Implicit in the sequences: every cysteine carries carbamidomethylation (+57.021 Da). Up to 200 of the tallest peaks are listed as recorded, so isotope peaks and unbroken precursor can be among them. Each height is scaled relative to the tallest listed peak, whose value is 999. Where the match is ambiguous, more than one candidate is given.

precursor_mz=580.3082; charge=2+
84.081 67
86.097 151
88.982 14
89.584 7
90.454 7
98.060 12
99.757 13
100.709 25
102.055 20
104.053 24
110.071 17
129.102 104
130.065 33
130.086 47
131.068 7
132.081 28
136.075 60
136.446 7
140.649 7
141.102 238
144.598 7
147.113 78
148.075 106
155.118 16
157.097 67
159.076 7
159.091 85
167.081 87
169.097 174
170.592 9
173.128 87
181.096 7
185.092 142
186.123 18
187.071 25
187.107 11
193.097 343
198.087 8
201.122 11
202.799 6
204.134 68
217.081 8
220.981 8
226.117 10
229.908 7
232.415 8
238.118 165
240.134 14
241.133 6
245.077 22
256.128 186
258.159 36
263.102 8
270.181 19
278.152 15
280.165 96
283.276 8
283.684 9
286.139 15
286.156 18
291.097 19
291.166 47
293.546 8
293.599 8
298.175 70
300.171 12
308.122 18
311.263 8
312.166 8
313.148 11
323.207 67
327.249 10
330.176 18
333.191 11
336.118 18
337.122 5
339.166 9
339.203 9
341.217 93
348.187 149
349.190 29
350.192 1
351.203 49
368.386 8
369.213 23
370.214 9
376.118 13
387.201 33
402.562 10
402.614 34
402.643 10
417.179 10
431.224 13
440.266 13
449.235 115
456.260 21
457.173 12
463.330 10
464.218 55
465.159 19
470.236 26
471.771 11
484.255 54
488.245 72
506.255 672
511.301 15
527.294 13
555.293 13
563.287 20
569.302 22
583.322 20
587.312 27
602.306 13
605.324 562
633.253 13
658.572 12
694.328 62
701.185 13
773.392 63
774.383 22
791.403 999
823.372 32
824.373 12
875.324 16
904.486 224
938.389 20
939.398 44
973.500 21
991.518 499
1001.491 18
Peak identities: 147.11 is y(1) +K | 204.13 is y(2) +G | 291.17 is y(3) +S | 348.19 is y(4) +G | 449.24 is y(5) +T | 506.26 is y(6) +G | 605.32 is y(7) +V | 791.40 is y(8) +W | 904.49 is y(9) +I | 991.52 is y(10) +S | 169.10 is b(2) +AP | 256.13 is b(3) +S | 369.21 is b(4) +I | 555.29 is b(5) +W | 129.10 is y(1)-H2O | 130.09 is y(1)-NH3 | 186.12 is y(2)-H2O | 187.11 is y(2)-NH3 | 330.18 is y(4)-H2O | 431.22 is y(5)-H2O | 488.25 is y(6)-H2O | 587.31 is y(7)-H2O | 773.39 is y(8)-H2O | 774.38 is y(8)-NH3 | 387.20 is y(8)-H2O(2+) | 973.50 is y(10)-H2O | 238.12 is b(3)-H2O | 351.20 is b(4)-H2O | 141.10 is a(2) | 341.22 is a(4) | 527.29 is a(5) | 157.10 is internal VG | 159.08 is internal GT | 167.08 is internal PS-H2O | 173.13 is internal SI-CO | 185.09 is internal PS | 201.12 is internal SI | 258.16 is internal WV-CO | 280.17 is internal PSI-H2O | 286.16 is internal WV | 298.18 is internal PSI | 300.17 is internal IW | 456.26 is internal IWVG | 484.26 is internal PSIW | 583.32 is internal PSIWV | 84.08 is imm(K-NH3) | 86.10 is imm(L/I) | 159.09 is imm(W) | 349.19 is y(4) 13C | 350.19 is y(4) 13C2 | 370.21 is b(4) 13C
Best match: APSIWVGTGSGK
ID confidence: 0.99
Modified residues: none
Theoretical neutral mass: 1158.6033 Da
Matched intensity: 77%
Backbone bonds with an ion: 10 of 11
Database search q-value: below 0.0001
Protein match: LLGL domain-containing protein (A0A5K4FD99)
Position in protein: 988-999
Neutral mass: 1158.602 Da

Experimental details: Taxonomy: Schistosoma mansoni. Reanalysis of shotgun proteomics data from dissected esophageal fragments of adult Schistosoma mansoni worms, aimed at characterising esophageal gland proteins (such as MEG proteins) as potential vaccine antigens. The original design compared esophageal fragments with the posterior male body as a reference proteome. Conditions of this sample: material: esophageal fragment of adult worm; time: adult, 45 days after mouse infection. Digestion protease: trypsin. Mass spectrometer used: Q Exactive HF.